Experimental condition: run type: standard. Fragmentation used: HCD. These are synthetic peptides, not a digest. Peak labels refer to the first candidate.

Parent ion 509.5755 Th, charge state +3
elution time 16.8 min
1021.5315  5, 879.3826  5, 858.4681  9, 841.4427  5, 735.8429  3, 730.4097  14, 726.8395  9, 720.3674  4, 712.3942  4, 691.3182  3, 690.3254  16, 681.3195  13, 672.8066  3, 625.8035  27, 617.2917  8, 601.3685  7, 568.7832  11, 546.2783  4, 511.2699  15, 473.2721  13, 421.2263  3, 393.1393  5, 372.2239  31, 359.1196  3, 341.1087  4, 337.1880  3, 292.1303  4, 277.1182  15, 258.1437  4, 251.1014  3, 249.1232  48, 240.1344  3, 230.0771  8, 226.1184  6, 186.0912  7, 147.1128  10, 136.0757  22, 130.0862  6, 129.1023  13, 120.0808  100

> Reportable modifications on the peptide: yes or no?
Nope.

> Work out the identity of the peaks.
[(147.1128, "y1 +K"), (372.2239, "y3 +PQ"), (473.2721, "y4 +T"), (601.3685, "y5 +K"), (730.4097, "y6 +E"), (858.4681, "y7 +Q"), (1021.5315, "y8 +Y"), (511.2699, "y8++"), (568.7832, "y9++ +D"), (625.8035, "y10++ +N"), (690.3254, "y11++ +E"), (277.1182, "b2 +FE"), (129.1023, "y1-H2O"), (130.0862, "y1-NH3"), (258.1437, "y2-NH3"), (712.3942, "y6-H2O"), (841.4427, "y7-NH3"), (421.2263, "y7-NH3++"), (617.2917, "y10-NH3++"), (681.3195, "y11-H2O++"), (249.1232, "a2"), (226.1184, "int PQ"), (230.0771, "int ND"), (292.1303, "int YQ"), (341.1087, "int END-H2O"), (359.1196, "int END"), (393.1393, "int NDY"), (120.0808, "F immonium"), (136.0757, "Y immonium")]

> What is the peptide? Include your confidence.
FENDYQEKTPQK [high]

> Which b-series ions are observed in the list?
b2.

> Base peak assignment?
m/z 120.0808 is labelled F immonium, which refers to the immonium ion of phenylalanine.

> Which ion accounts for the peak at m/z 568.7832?
At m/z 568.7832 the ion is y9++, which denotes the last 9 residues (DYQEKTPQK), charge 2+.